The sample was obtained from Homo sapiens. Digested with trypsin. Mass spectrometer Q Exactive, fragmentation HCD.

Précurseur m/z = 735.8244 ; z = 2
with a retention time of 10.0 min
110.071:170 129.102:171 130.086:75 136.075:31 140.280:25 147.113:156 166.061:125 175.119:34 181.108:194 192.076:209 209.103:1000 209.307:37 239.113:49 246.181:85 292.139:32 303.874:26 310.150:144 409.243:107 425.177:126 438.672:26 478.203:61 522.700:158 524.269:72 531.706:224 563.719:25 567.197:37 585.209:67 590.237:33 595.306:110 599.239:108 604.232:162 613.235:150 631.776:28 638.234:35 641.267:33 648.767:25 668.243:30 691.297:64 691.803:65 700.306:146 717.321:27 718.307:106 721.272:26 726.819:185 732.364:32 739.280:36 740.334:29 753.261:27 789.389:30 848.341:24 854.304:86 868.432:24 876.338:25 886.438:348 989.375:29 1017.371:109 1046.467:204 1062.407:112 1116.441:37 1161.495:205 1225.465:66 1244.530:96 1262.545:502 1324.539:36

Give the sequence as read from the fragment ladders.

The 2+ precursor at m/z 735.8244 corresponds to a neutral mass of 1469.634 Da.

The y ladder begins at 19.018 (water plus a proton) and is read from the C-terminus:
y1 147.113: +128.095 = K
y2 246.181: +99.068 = V
y3 409.243: +163.062 = Y
y4 524.269: +115.026 = D
y5 595.306: +71.037 = A
y6 732.364: +137.058 = H
y7 789.389: +57.025 = G
y8 886.438: +97.049 = P
y9 1046.467: +160.029 = C(+57.02)
y10 1161.495: +115.028 = D
y11 1262.545: +101.050 = T
Interval from the last y ion to the full peptide (MH+): 208.10 = possibly A + H

b ladder from the N-terminus, baseline proton = 1.007:
b2 209.103: +208.096 = possibly A + H
b3 310.150: +101.047 = T
b4 425.177: +115.027 = D
b5 585.209: +160.032 = C(+57.02)
b7 739.280: +154.071 = possibly G + P
b8 876.338: +137.058 = H
b? 1062.407: +186.069 = possibly W, or A + D, or E + G
b? 1225.465: +163.058 = Y
b? 1324.539: +99.074 = V
Last b ion to whole peptide (MH+, less water): 128.09 = K

Sequence with mass gaps: [208.096 Da]TDC[+57.0215]PGHADYVK.

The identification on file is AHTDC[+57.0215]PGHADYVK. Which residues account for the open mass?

The gap of 208.096 is AH, calculated 208.096.
The peptide's calculated mass is 1469.636 Da.

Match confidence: 99%
Interpreted peaks: y1 147.113 | y2 246.181 | y3 409.243 | y4 524.269 | y5 595.306 | y6 732.364 | y7 789.389 | y8 886.438 | y9 1046.467 | y10 1161.495 | y11 1262.545 | y11(2+) 631.776 | y12(2+) 700.306 | b2 209.103 | b3 310.150 | b4 425.177 | b5 585.209 | b7 739.280 | b8 876.338 | b8(2+) 438.672 | b10 1062.407 | b10(2+) 531.706 | b11 1225.465 | b11(2+) 613.235 | b12 1324.539 | y1-H2O 129.102 | y1-NH3 130.086 | y8-H2O 868.432 | y11-H2O 1244.530 | y12-H2O(2+) 691.297 | b3-H2O 292.139 | b5-H2O 567.197 | b7-H2O 721.272 | b10-H2O(2+) 522.700 | b11-H2O(2+) 604.232 | a2 181.108 | a8 848.341 | precursor-H2O(2+) 726.819 | int. HT 239.113 | int. PGHAD 478.203 | int. PGHADY 641.267 | immonium H 110.071 | immonium Y 136.075 | y12-H2O(2+) isotope 691.803